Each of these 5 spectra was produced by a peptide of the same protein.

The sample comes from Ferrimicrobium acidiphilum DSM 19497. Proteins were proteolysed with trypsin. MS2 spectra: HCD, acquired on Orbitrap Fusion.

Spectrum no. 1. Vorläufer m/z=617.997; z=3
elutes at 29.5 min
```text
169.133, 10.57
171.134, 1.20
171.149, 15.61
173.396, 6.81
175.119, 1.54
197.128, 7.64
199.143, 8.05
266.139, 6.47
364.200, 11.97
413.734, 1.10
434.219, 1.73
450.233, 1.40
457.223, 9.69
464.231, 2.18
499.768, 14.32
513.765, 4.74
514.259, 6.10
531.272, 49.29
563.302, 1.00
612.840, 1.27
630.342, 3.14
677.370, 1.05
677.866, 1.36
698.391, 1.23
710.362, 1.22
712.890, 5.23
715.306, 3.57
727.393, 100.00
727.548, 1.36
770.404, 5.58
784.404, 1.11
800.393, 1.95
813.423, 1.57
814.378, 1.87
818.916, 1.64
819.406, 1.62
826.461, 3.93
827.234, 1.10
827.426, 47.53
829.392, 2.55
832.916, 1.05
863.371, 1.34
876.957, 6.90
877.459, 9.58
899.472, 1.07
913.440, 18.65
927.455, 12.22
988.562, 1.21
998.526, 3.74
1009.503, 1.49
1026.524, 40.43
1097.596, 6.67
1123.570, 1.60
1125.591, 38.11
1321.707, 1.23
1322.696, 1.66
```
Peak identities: {"internal-VP-CO": 169.133, "a(2)": 171.149, "y(1)": 175.119, "internal-VP": 197.128, "b(2)": 199.143, "y(4)²⁺": 266.139, "y(6)²⁺": 364.200, "y(7)²⁺": 413.734, "y(3)": 434.219, "b(8)²⁺": 457.223, "b(9)²⁺": 513.765, "y(4)": 531.272, "b(10)²⁺": 563.302, "y(5)": 630.342, "y(11)²⁺": 677.370, "y(11)²⁺+i": 677.866, "y(6)-NH3": 710.362, "y(12)²⁺": 712.890, "y(6)": 727.393, "y(13)²⁺": 770.404, "y(14)-NH3²⁺": 818.916, "y(7)": 826.461, "y(14)²⁺": 827.426, "y(15)²⁺": 876.957, "y(15)²⁺+i": 877.459, "b(8)": 913.440, "a(9)": 998.526, "b(9)-NH3": 1009.503, "b(9)": 1026.524, "a(10)": 1097.596, "b(10)": 1125.591, "b(12)": 1321.707}
First choice: VVNDAERELVPVPMQR
Reliability: confident

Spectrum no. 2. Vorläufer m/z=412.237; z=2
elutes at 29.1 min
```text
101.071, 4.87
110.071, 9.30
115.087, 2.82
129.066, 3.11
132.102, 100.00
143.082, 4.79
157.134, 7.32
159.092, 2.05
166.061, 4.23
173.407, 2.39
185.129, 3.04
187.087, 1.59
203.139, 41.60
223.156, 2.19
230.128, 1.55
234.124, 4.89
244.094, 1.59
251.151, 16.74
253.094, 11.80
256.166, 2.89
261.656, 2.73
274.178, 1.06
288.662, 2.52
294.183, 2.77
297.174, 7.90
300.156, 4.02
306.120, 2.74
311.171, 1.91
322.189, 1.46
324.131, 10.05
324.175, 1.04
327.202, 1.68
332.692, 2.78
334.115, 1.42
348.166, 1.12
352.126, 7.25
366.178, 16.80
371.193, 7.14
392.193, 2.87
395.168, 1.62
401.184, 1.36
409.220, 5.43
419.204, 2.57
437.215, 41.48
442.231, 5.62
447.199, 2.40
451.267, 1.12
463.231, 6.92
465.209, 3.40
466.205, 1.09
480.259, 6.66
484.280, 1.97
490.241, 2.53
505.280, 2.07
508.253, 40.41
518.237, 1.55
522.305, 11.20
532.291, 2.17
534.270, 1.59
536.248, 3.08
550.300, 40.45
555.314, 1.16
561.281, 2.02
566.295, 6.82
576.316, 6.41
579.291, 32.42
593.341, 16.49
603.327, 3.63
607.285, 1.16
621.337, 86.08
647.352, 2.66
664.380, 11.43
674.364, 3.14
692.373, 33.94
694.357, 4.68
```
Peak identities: {"immonium H": 110.071, "internal-AA-CO": 115.087, "y(1)": 132.102, "internal-AA": 143.082, "y(2)-H2O": 185.129, "y(2)": 203.139, "a(2)": 223.156, "b(2)": 251.151, "internal-HD": 253.094, "y(3)-H2O": 256.166, "y(3)": 274.178, "internal-DAL": 300.156, "b(6)²⁺": 311.171, "internal-HDA": 324.131, "internal-ALAA": 327.202, "b(3)-H2O": 348.166, "b(3)": 366.178, "internal-DALA": 371.193, "a(4)": 409.220, "b(4)-H2O": 419.204, "b(4)": 437.215, "a(5)": 522.305, "b(5)-H2O": 532.291, "b(5)": 550.300, "y(6)-H2O": 555.314, "a(6)": 593.341, "b(6)-H2O": 603.327, "b(6)": 621.337, "a(7)": 664.380, "b(7)-H2O": 674.364, "b(7)": 692.373}
First choice: IHDALAAL
Reliability: confident

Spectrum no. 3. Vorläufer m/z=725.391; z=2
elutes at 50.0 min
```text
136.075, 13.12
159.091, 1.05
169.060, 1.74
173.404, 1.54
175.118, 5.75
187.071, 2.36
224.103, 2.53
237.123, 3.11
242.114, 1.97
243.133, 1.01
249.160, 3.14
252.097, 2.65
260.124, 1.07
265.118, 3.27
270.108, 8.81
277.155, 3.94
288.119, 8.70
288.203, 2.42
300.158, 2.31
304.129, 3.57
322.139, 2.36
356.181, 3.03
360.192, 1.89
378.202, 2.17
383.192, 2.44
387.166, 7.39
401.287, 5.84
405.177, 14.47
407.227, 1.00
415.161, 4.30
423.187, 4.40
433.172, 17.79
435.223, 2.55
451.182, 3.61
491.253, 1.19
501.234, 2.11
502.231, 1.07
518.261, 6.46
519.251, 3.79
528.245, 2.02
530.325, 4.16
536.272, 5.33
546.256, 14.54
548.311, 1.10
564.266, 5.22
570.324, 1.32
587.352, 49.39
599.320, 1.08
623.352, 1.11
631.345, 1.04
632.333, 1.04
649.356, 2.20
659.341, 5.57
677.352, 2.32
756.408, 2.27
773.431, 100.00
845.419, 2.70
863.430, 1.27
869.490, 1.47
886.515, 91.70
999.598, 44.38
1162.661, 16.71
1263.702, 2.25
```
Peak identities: {"immonium Y": 136.075, "immonium W": 159.091, "b(2)-H2O": 169.060, "y(1)": 175.118, "b(2)": 187.071, "internal-TY-CO": 237.123, "internal-EL": 243.133, "internal-YL-CO": 249.160, "a(3)": 260.124, "internal-TY": 265.118, "b(3)-H2O": 270.108, "internal-YL": 277.155, "b(3)": 288.119, "y(2)": 288.203, "internal-GEL": 300.158, "internal-GTY-H2O": 304.129, "internal-GTY": 322.139, "internal-TYL-H2O": 360.192, "internal-TYL": 378.202, "y(3)": 401.287, "a(4)": 423.187, "b(4)-H2O": 433.172, "internal-GTYL": 435.223, "b(4)": 451.182, "y(4)": 530.325, "a(5)": 536.272, "b(5)-H2O": 546.256, "b(5)": 564.266, "y(5)-NH3": 570.324, "y(5)": 587.352, "y(10)-H2O²⁺": 623.352, "a(6)": 649.356, "b(6)-H2O": 659.341, "b(6)": 677.352, "y(6)-NH3": 756.408, "y(6)": 773.431, "b(7)-H2O": 845.419, "b(7)": 863.430, "y(7)-NH3": 869.490, "y(7)": 886.515, "y(8)": 999.598, "y(9)": 1162.661, "y(10)": 1263.702}
First choice: EGTYLLWGELLR
Reliability: confident

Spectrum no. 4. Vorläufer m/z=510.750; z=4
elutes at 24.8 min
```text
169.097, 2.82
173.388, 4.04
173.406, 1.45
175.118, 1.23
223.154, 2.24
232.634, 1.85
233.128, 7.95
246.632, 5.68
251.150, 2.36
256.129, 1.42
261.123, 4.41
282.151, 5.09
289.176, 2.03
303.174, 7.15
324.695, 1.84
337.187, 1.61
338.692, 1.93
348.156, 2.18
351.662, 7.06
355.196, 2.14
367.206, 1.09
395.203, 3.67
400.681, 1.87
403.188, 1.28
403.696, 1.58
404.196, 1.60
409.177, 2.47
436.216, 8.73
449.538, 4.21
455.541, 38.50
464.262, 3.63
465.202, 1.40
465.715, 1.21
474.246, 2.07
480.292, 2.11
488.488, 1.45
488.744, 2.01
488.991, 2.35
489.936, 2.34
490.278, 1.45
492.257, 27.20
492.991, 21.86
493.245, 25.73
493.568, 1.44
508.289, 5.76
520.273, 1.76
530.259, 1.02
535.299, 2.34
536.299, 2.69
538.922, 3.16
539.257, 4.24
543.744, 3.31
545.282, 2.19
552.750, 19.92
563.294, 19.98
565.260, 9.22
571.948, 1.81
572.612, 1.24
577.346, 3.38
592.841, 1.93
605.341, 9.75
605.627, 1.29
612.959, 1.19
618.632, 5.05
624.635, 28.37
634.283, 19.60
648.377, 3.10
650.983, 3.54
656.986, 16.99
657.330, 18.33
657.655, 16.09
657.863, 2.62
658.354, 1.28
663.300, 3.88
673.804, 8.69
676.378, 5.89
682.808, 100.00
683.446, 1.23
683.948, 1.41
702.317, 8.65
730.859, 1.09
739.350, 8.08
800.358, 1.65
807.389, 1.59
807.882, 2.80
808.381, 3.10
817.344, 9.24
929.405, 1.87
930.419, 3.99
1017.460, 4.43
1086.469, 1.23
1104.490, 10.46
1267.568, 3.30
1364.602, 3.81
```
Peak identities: {"b(2)": 169.097, "y(1)": 175.118, "internal-HI-CO": 223.154, "internal-PY-CO": 233.128, "internal-HI": 251.150, "internal-PGT": 256.129, "internal-PY": 261.123, "b(6)²⁺": 282.151, "b(7)²⁺": 338.692, "internal-PYS": 348.156, "y(6)²⁺": 351.662, "internal-PGTV": 355.196, "internal-GTVH": 395.203, "y(7)²⁺": 409.177, "y(4)": 436.216, "y(12)³⁺": 455.541, "y(8)²⁺": 465.715, "internal-PGTVH": 492.257, "y(18)⁴⁺": 492.991, "y(18)⁴⁺+i": 493.245, "a(6)": 535.299, "y(14)³⁺": 538.922, "y(14)³⁺+i": 539.257, "y(10)-H2O²⁺": 543.744, "b(6)-H2O": 545.282, "y(10)²⁺": 552.750, "b(6)": 563.294, "y(5)": 565.260, "y(15)³⁺": 571.948, "internal-PGTVHI": 605.341, "y(16)³⁺": 605.627, "y(17)³⁺": 624.635, "y(11)²⁺": 634.283, "y(18)³⁺": 656.986, "internal-PYSSLD": 663.300, "y(12)-H2O²⁺": 673.804, "b(7)": 676.378, "y(12)²⁺": 682.808, "y(6)": 702.317, "y(13)²⁺": 739.350, "y(14)²⁺": 807.882, "y(14)²⁺+i": 808.381, "y(7)": 817.344, "y(9)": 1017.460, "y(10)": 1104.490, "y(12)": 1364.602}
First choice: APGTVHIPYSSLDHESSSR
Reliability: confident

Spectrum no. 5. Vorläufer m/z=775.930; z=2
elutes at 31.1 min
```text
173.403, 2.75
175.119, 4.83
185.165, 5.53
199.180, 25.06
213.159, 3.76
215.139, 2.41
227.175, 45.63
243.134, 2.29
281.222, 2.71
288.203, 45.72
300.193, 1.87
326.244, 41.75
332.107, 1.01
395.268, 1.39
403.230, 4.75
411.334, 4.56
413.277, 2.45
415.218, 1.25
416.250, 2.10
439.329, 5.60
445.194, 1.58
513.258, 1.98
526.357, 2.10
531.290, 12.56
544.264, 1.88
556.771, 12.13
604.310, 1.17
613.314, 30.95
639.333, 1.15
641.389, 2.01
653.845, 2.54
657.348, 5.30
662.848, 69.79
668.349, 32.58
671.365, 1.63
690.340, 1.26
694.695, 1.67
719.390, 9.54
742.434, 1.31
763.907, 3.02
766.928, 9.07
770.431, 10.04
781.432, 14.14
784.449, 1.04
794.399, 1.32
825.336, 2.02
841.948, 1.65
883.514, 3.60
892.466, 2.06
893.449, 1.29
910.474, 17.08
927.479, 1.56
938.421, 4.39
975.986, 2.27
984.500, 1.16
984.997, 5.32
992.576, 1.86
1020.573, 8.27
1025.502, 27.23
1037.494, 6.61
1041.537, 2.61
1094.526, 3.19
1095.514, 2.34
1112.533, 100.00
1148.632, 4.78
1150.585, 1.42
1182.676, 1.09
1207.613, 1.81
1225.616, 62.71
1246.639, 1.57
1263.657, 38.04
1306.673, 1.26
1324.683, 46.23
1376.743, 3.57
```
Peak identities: {"y(1)": 175.119, "internal-IV-CO": 185.165, "a(2)": 199.180, "internal-IV": 213.159, "internal-EI-CO": 215.139, "b(2)": 227.175, "internal-EI": 243.134, "y(2)": 288.203, "internal-VIS": 300.193, "b(3)": 326.244, "internal-SDE": 332.107, "y(3)": 403.230, "a(4)": 411.334, "internal-IVIS": 413.277, "internal-VISD": 415.218, "b(4)": 439.329, "internal-ISDE": 445.194, "y(8)²⁺": 513.258, "b(5)": 526.357, "y(4)": 531.290, "y(9)²⁺": 556.771, "y(10)-H2O²⁺": 604.310, "y(10)²⁺": 613.314, "b(6)": 641.389, "y(11)-H2O²⁺": 653.845, "y(11)²⁺": 662.848, "y(5)": 668.349, "y(12)²⁺": 719.390, "a(7)": 742.434, "precursor-H2O²⁺": 766.928, "b(7)": 770.431, "y(6)": 781.432, "b(8)": 883.514, "y(7)-H2O": 892.466, "y(7)-NH3": 893.449, "y(7)": 910.474, "a(9)": 992.576, "b(9)": 1020.573, "y(8)": 1025.502, "y(9)-H2O": 1094.526, "y(9)-NH3": 1095.514, "y(9)": 1112.533, "b(10)": 1148.632, "y(10)-H2O": 1207.613, "y(10)": 1225.616, "b(11)-NH3": 1246.639, "b(11)": 1263.657, "y(11)-H2O": 1306.673, "y(11)": 1324.683, "b(12)": 1376.743}
First choice: LIVISDEIHQDLR
Reliability: confident

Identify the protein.
cysteine-S-conjugate beta-lyase (patB, A0A0D8FX10).

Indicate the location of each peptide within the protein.
VVNDAERELVPVPMQR (127-142), LIVISDEIHQDLR (196-208), APGTVHIPYSSLDHESSSR (209-227), EGTYLLWGELLR (320-331), IHDALAAL (382-389).

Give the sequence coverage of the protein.
Of 389 residues, they cover 68 (17%).